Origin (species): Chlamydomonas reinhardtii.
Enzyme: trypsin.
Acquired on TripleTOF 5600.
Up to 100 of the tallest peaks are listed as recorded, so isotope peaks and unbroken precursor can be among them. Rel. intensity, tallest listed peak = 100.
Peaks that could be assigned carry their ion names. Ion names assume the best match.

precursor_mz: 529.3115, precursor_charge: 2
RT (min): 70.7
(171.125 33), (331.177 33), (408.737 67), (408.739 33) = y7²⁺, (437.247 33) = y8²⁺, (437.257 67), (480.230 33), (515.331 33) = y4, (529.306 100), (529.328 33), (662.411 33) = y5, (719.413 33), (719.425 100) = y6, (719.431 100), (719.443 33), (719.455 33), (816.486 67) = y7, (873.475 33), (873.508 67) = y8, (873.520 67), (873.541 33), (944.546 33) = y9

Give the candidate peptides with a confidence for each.
LAGPGFINIR, 99%

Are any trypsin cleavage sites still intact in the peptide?
None.